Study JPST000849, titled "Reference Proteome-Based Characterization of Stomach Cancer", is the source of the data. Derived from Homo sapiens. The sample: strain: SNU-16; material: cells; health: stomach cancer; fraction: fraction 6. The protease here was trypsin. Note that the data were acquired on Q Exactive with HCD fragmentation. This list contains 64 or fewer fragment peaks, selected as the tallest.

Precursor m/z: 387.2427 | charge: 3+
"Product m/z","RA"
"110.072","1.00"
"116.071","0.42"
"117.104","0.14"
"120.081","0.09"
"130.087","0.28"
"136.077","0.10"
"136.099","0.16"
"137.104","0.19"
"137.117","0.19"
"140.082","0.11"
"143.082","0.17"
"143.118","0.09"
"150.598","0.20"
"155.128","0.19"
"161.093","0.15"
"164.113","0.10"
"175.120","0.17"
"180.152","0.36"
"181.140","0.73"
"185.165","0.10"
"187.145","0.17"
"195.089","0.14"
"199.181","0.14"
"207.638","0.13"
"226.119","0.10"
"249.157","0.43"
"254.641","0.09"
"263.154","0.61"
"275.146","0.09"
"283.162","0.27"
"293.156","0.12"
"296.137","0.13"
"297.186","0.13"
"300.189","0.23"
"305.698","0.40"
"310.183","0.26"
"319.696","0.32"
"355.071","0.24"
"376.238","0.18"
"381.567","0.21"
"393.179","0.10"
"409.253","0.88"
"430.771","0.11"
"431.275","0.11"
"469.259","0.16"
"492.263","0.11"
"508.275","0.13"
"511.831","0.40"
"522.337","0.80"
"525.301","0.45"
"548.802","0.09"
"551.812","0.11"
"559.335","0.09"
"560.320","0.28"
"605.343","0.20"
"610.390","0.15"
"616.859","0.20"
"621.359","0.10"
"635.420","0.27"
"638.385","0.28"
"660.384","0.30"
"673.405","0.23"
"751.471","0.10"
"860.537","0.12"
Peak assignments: 110.072 (imm(H)); 150.598 (b2^2+); 164.113 (y1-NH3); 181.140 (y1); 226.119 (internal PQ); 254.641 (b4-NH3^2+); 263.154 (b4^2+); 283.162 (b2-NH3); 293.156 (y2-NH3); 300.189 (b2); 310.183 (y2); 319.696 (b5^2+); 376.238 (b6^2+); 381.567 (p-NH3^3+); 409.253 (y3); 430.771 (y7^2+); 431.275 (y7^2+ iso1); 508.275 (b4-NH3); 511.831 (y8^2+); 522.337 (y4); 525.301 (b4); 610.390 (a5); 621.359 (b5-NH3); 635.420 (y5); 638.385 (b5); 751.471 (b6); 860.537 (y7)
Likeliest peptide: HR(+6.02)PQLLVER(+6.02) (0.99)
Mods: a heavy SILAC label on R2 and a heavy SILAC label on R9
Chemical formula: C38[13C]12H86N18O13
Calculated monoisotopic mass: 1158.7024 Da
Precursor mass error: +3.3 ppm
Matched intensity: 55%
Backbone bonds with an ion: 7 of 8
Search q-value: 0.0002
Protein: Glutamine--tRNA ligase (QARS1, P47897)
Organism: Homo sapiens